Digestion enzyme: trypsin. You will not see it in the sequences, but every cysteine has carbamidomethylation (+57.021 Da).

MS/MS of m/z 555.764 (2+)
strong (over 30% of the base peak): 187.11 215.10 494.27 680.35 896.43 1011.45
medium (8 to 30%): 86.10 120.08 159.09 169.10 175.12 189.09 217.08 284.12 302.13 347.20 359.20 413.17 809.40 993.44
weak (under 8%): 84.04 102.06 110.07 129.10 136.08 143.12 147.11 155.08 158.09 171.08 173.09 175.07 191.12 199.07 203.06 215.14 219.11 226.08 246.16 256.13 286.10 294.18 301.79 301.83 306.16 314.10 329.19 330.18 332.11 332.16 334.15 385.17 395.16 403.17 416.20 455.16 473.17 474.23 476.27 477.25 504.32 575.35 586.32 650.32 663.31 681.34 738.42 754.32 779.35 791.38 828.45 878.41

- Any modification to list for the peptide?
  No, none.

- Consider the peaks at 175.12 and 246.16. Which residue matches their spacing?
  The residue matching the gap of 71.04 is alanine (A), residue mass 71.04.

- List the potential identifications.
  * VDSEWFTAR - 99%

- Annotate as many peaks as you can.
  y5: 680.35
y7: 896.43
y4: 494.27
b2: 215.10
y8: 1011.45
a2: 187.11
y3: 347.20
y6: 809.40
imm F: 120.08
imm W: 159.09
y1: 175.12
int(SE): 217.08
b3-H2O: 284.12
y8-H2O: 993.44
b3: 302.13
int(SE-CO): 189.09
b4-H2O: 413.17
imm E: 102.06
y2: 246.16
y7-H2O: 878.41
int(SE-H2O): 199.07
int(DSE-H2O): 314.10
int(DSE): 332.11
int(TA): 173.09
y3-NH3: 330.18
y6-H2O: 791.38
y5-NH3++: 332.16
int(DS): 203.06
imm E-H2O: 84.04
int(WF-CO): 306.16
y4-NH3: 477.25
int(WF): 334.15
int(TA-H2O): 155.08
y4-H2O: 476.27
y1-NH3: 158.09
int(DS-CO): 175.07
y3-H2O: 329.19

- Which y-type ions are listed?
  y1, y2, y3, y4, y5, y6, y7 and y8.

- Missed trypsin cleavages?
  There are none.

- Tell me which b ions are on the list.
  b2 and b3.

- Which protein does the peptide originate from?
  COP9 signalosome complex subunit 6 (SMACR_07365, A0A8S8ZQD8), residues 79 to 87.